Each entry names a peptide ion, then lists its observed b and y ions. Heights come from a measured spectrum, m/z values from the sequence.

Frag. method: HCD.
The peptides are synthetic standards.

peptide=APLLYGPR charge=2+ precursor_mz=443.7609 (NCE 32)
<peaks>
* mz[169.10]=300 b2
* mz[175.12]=30 y1
* mz[272.17]=30 y2
* mz[282.18]=180 b3
* mz[329.19]=240 y3
* mz[395.27]=50 b4
* mz[408.24]=340 y7^2
* mz[492.26]=800 y4
* mz[605.34]=1000 y5
* mz[718.42]=860 y6
* mz[815.48]=120 y7
</peaks>

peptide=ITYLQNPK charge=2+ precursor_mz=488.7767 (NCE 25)
<peaks>
* mz[215.14]=390 b2
* mz[244.17]=30 y2
* mz[358.21]=50 y3
* mz[378.20]=30 b3
* mz[381.71]=110 y6^2
* mz[432.23]=60 y7^2
* mz[486.27]=160 y4
* mz[599.35]=250 y5
* mz[762.41]=1000 y6
* mz[863.46]=410 y7
</peaks>

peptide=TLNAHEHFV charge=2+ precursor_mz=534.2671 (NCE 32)
<peaks>
* mz[118.09]=40 y1
* mz[215.14]=580 b2
* mz[265.15]=450 y2
* mz[329.18]=210 b3
* mz[334.66]=80 y5^2
* mz[370.18]=70 y6^2
* mz[400.22]=60 b4
* mz[402.21]=570 y3
* mz[427.20]=370 y7^2
* mz[475.73]=190 b8^2
* mz[483.74]=220 y8^2
* mz[531.26]=220 y4
* mz[537.28]=100 b5
* mz[666.32]=310 b6
* mz[668.32]=410 y5
* mz[739.35]=310 y6
* mz[803.38]=570 b7
* mz[853.40]=1000 y7
* mz[950.45]=30 b8
* mz[966.48]=50 y8
</peaks>

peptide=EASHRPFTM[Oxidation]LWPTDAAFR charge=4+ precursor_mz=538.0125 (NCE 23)
<peaks>
* mz[175.12]=42 y1
* mz[290.15]=42 y5^2
* mz[322.19]=62 y2
* mz[389.20]=354 y7^2
* mz[393.22]=208 y3
* mz[458.22]=333 b11^3
* mz[464.26]=208 y4
* mz[524.25]=83 b13^3
* mz[537.25]=229 b9^2
* mz[538.78]=417 y9^2
* mz[579.29]=521 y5
* mz[581.28]=42 b5
* mz[593.79]=1000 b10^2
* mz[678.33]=42 b6
* mz[680.34]=208 y6
* mz[686.83]=604 b11^2
* mz[777.39]=729 y7
* mz[785.88]=21 b13^2
* mz[843.39]=83 b14^2
</peaks>

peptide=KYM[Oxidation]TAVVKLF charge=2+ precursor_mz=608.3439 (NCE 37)
<peaks>
* mz[166.09]=409 y1
* mz[279.17]=500 y2
* mz[292.17]=136 b2
* mz[407.27]=364 y3
* mz[439.20]=136 b3
* mz[506.33]=91 y4
* mz[525.80]=136 b9^2
* mz[540.25]=91 b4
* mz[611.29]=409 b5
* mz[710.35]=1000 b6
* mz[809.42]=773 b7
* mz[937.52]=91 b8
</peaks>

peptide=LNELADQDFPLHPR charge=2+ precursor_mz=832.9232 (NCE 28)
<peaks>
* mz[175.12]=180 y1
* mz[228.13]=270 b2
* mz[272.17]=1000 y2
* mz[357.18]=440 b3
* mz[409.23]=290 y3
* mz[470.26]=90 b4
* mz[541.30]=110 b5
* mz[598.30]=130 y10^2
* mz[619.37]=610 y5
* mz[654.84]=80 y11^2
* mz[656.33]=110 b6
* mz[719.36]=150 y12^2
* mz[766.44]=370 y6
* mz[776.38]=150 y13^2
* mz[881.46]=290 y7
* mz[899.41]=80 b8
* mz[1009.52]=330 y8
* mz[1046.48]=100 b9
* mz[1124.55]=450 y9
* mz[1195.59]=530 y10
* mz[1308.67]=120 y11
* mz[1393.67]=340 b12
* mz[1437.71]=80 y12
</peaks>

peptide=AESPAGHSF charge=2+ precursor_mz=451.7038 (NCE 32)
<peaks>
* mz[166.09]=290 y1
* mz[201.09]=1000 b2
* mz[253.12]=150 y2
* mz[288.12]=140 b3
* mz[308.15]=800 y6^2
* mz[351.66]=100 y7^2
* mz[390.18]=250 y3
* mz[447.20]=250 y4
* mz[518.24]=370 y5
* mz[615.29]=630 y6
* mz[702.32]=530 y7
</peaks>

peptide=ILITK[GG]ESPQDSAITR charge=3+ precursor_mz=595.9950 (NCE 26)
<peaks>
* mz[175.12]=30 y1
* mz[227.18]=420 b2
* mz[276.17]=40 y2
* mz[340.26]=50 b3
* mz[389.25]=60 y3
* mz[441.31]=20 b4
* mz[444.23]=260 y8^2
* mz[460.29]=50 y4
* mz[487.75]=40 y9^2
* mz[547.32]=100 y5
* mz[552.27]=30 y10^2
* mz[662.35]=160 y6
* mz[673.34]=340 y11^2
* mz[723.86]=700 y12^2
* mz[780.40]=1000 y13^2
* mz[790.41]=60 y7
* mz[812.49]=20 b6
* mz[836.95]=230 y14^2
* mz[887.46]=210 y8
* mz[899.52]=60 b7
* mz[974.49]=170 y9
* mz[1103.53]=130 y10
</peaks>